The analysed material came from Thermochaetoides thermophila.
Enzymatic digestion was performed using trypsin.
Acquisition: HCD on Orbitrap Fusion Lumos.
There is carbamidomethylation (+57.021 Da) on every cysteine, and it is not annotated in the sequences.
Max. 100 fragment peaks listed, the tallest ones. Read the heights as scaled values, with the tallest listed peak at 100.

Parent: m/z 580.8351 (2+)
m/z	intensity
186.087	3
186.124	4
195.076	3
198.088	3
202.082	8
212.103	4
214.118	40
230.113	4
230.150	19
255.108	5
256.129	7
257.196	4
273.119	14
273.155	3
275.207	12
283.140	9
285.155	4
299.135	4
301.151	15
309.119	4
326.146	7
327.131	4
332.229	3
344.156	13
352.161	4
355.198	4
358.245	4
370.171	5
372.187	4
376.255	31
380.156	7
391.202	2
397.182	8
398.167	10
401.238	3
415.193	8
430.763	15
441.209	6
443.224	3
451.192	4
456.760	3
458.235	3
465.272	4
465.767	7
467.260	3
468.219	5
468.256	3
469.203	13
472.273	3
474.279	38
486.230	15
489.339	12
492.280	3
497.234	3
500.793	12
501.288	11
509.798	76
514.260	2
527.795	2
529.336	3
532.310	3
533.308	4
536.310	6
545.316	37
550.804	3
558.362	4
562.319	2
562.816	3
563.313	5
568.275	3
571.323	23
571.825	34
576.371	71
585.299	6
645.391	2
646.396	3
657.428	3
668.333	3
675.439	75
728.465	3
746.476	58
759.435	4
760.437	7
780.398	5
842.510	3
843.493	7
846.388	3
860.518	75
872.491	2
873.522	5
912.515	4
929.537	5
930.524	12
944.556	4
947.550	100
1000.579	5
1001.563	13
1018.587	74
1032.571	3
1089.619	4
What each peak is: 275.207 y2 +KK | 376.255 y3 +T | 489.339 y4 +I | 576.371 y5 +S | 675.439 y6 +V | 746.476 y7 +A | 860.518 y8 +N | 430.763 y8 2+ | 947.550 y9 +S | 474.279 y9 2+ | 1018.587 y10 +A | 509.798 y10 2+ | 1089.619 y11 +A | 545.316 y11 2+ | 214.118 b3 +AAA | 301.151 b4 +S | 415.193 b5 +N | 486.230 b6 +A | 585.299 b7 +V | 257.196 y2-H2O | 358.245 y3-H2O | 558.362 y5-H2O | 657.428 y6-H2O | 728.465 y7-H2O | 842.510 y8-H2O | 843.493 y8-NH3 | 929.537 y9-H2O | 930.524 y9-NH3 | 465.272 y9-H2O 2+ | 465.767 y9-NH3 2+ | 1000.579 y10-H2O | 1001.563 y10-NH3 | 500.793 y10-H2O 2+ | 501.288 y10-NH3 2+ | 536.310 y11-H2O 2+ | 283.140 b4-H2O | 397.182 b5-H2O | 398.167 b5-NH3 | 468.219 b6-H2O | 469.203 b6-NH3 | 568.275 b7-NH3 | 186.124 a3 | 273.155 a4 | 458.235 a6 | 571.825 precursor-H2O 2+ | 186.087 internal-NA | 202.082 internal-SN | 212.103 internal-AAS-H2O | 230.113 internal-AAS | 230.150 internal-TK | 255.108 internal-ASN-H2O | 273.119 internal-ASN | 285.155 internal-NAV | 344.156 internal-AASN | 372.187 internal-SNAV | 401.238 internal-VSIT
Best candidate: AAASNAVSITKK 99%
Precursor error: -0.4 ppm | Share of listed intensity explained: 85% | Cleavages seen: 10 of 11 | Taxon: Chaetomium thermophilum | Neutral mass: 1159.656 Da | Peptide ends: one end was not made by the enzyme | Residues the ladder does not order: none